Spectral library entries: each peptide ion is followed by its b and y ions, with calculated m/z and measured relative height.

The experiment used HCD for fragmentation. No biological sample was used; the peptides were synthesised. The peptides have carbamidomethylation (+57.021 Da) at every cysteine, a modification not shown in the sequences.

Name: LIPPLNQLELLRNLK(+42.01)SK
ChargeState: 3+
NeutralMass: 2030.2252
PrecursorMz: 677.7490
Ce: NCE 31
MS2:
903.036 / 1000 y15^2
854.509 / 448 y14^2
805.983 / 103 y13^2
749.441 / 103 y12^2
507.327 / 34 y8^2
234.145 / 34 y2
227.175 / 69 b2
END

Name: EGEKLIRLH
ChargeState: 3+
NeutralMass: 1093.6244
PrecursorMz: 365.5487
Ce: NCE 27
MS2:
779.525 / 20 y6
651.430 / 240 y5
538.346 / 300 y4
483.298 / 210 y8^2
470.285 / 190 b8^2
454.787 / 50 y7^2
425.262 / 280 y3
413.743 / 80 b7^2
390.266 / 270 y6^2
326.219 / 390 y5^2
269.677 / 150 y4^2
269.161 / 80 y2
213.135 / 20 y3^2
187.071 / 40 b2
156.077 / 1000 y1
END

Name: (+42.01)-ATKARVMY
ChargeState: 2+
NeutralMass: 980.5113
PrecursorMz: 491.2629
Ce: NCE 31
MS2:
868.471 / 170 y7
800.445 / 110 b7
767.423 / 350 y6
669.404 / 110 b6
639.328 / 1000 y5
570.336 / 80 b5
568.291 / 130 y4
434.739 / 460 y7^2
414.235 / 30 b4
400.726 / 170 b7^2
384.215 / 240 y6^2
335.206 / 120 b6^2
313.122 / 90 y2
285.672 / 120 b5^2
215.103 / 60 b2
182.081 / 220 y1
END

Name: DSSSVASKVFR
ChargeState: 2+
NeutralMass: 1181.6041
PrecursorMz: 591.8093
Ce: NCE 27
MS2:
980.552 / 125 y9
893.520 / 250 y8
861.431 / 31 b9
806.488 / 250 y7
707.420 / 1000 y6
636.383 / 406 y5
549.351 / 94 y4
547.236 / 31 b6
534.296 / 344 y10^2
490.780 / 469 y9^2
476.199 / 62 b5
447.264 / 219 y8^2
421.256 / 125 y3
403.748 / 94 y7^2
377.130 / 94 b4
354.214 / 31 y6^2
322.187 / 94 y2
290.098 / 31 b3
203.066 / 125 b2
175.119 / 62 y1
END

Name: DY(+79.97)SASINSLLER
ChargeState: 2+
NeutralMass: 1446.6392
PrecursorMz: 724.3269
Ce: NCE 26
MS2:
1089.590 / 600 y10
1031.408 / 20 b9
1002.558 / 330 y9
931.521 / 910 y8
918.324 / 30 b8
844.489 / 440 y7
831.292 / 30 b7
731.405 / 1000 y6
717.249 / 50 b6
666.813 / 30 y11^2
617.362 / 250 y5
604.165 / 120 b5
530.330 / 120 y4
517.133 / 210 b4
446.096 / 410 b3
417.246 / 260 y3
359.064 / 680 b2
304.162 / 190 y2
175.119 / 120 y1
END

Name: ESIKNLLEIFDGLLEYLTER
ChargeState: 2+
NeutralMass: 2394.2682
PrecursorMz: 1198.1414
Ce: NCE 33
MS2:
1938.022 / 63 y16
1823.979 / 63 y15
1710.895 / 203 y14
1597.811 / 392 y13
1468.768 / 481 y12
1355.684 / 848 y11
1302.694 / 63 b11
1208.616 / 418 y10
1187.667 / 25 b10
1093.589 / 1000 y9
1040.599 / 89 b9
1036.567 / 63 y8
1033.562 / 228 y17^2
927.515 / 152 b8
923.483 / 240 y7
810.399 / 203 y6
798.472 / 190 b7
685.388 / 342 b6
681.357 / 342 y5
572.304 / 316 b5
518.293 / 165 y4
458.261 / 89 b4
405.209 / 177 y3
330.166 / 89 b3
304.162 / 38 y2
217.082 / 139 b2
175.119 / 253 y1
END

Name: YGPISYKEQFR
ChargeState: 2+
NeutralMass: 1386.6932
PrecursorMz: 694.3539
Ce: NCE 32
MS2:
1224.637 / 50 y10
1167.616 / 80 y9
1070.563 / 180 y8
957.479 / 1000 y7
938.462 / 20 b8
870.447 / 390 y6
809.419 / 10 b7
707.383 / 320 y5
612.822 / 630 y10^2
584.311 / 670 y9^2
579.289 / 210 y4
535.785 / 60 y8^2
518.261 / 30 b5
479.243 / 180 y7^2
450.246 / 120 y3
435.727 / 20 y6^2
431.229 / 30 b4
354.195 / 20 y5^2
322.187 / 50 y2
318.145 / 140 b3
221.092 / 50 b2
175.119 / 120 y1
END

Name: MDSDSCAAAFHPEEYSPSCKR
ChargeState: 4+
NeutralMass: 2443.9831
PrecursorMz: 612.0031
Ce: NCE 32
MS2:
1389.622 / 70 y11
1252.563 / 730 y10
1155.510 / 50 y9
1056.449 / 100 y18^2
1026.467 / 110 y8
998.936 / 260 y17^2
955.420 / 290 y16^2
897.425 / 140 y7
875.404 / 1000 y15^2
839.886 / 910 y14^2
804.367 / 500 y13^2
768.849 / 220 y12^2
734.361 / 220 y6
695.314 / 330 y11^2
666.293 / 80 y17^3
647.329 / 670 y5
637.282 / 190 y16^3
626.785 / 530 y10^2
583.939 / 70 y15^3
578.259 / 50 y9^2
560.260 / 100 y14^3
550.277 / 200 y4
536.581 / 40 y13^3
536.166 / 20 b5
463.879 / 40 y11^3
463.245 / 80 y3
449.216 / 40 y7^2
449.134 / 60 b4
418.192 / 40 y10^3
367.684 / 100 y6^2
334.107 / 110 b3
324.168 / 360 y5^2
303.214 / 30 y2
247.075 / 670 b2
175.119 / 250 y1
END

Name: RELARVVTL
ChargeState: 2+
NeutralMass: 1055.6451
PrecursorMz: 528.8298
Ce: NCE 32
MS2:
900.551 / 582 y8
771.509 / 490 y7
658.425 / 224 y6
626.373 / 31 b5
587.388 / 41 y5
470.272 / 184 b4
463.283 / 602 b8^2
450.779 / 71 y8^2
412.759 / 449 b7^2
399.235 / 102 b3
363.224 / 224 b6^2
332.218 / 41 y3
313.690 / 735 b5^2
286.151 / 204 b2
233.150 / 1000 y2
132.102 / 255 y1
END